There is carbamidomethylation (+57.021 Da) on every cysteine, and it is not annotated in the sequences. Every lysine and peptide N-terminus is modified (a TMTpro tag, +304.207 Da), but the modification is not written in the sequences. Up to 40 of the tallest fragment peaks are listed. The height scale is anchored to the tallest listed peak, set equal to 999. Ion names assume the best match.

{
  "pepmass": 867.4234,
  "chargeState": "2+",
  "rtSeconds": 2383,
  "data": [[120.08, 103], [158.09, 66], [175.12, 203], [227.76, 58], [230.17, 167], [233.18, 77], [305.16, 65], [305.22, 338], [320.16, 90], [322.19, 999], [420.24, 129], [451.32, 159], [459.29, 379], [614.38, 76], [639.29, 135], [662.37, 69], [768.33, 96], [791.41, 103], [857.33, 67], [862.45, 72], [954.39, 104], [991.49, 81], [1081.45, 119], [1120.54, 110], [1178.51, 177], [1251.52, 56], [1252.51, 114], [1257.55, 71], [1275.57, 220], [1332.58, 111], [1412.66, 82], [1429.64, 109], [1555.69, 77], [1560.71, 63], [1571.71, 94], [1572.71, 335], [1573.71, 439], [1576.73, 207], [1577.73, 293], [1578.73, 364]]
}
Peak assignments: 175.12 [y1 +R]; 322.19 [y2 +F]; 639.29 [y5 +AMD]; 768.33 [y6 +E]; 1081.45 [y9 +PSE]; 1178.51 [y10 +P]; 1275.57 [y11 +P]; 1332.58 [y12 +G]; 459.29 [b2 +PG]; 1412.66 [b11]; 158.09 [y1-17]; 305.16 [y2-17]; 1257.55 [y11-18]; 120.08 [imm. F]; 305.22 [cleaved tag]
Leading candidate: PGPPPSEEAMDFR - confident
PTMs: only the fixed ones
Formula: C70[13C]7H117N17[15N]2O24S
Error: -5.3 ppm
Bond coverage: 8 of 12
Protein match: Symplekin (SYMPK, Q92797)
Residues: 1180-1192

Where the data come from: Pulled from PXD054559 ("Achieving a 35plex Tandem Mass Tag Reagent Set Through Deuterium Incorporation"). The analysed material came from Homo sapiens. The study extends TMTpro isobaric tagging to a 35-plex set by adding deuterium-containing reporter variants, normalising non-deuterated and deuterated channels as separate sub-plexes joined by a bridge channel. The approach was applied to compare protein expression between human cell lines and to a cysteine chemoproteomics experiment for compounds binding Pin1 cysteine-113. Sample conditions: material: cells. Digest: trypsin. Method used for fragmentation: HCD.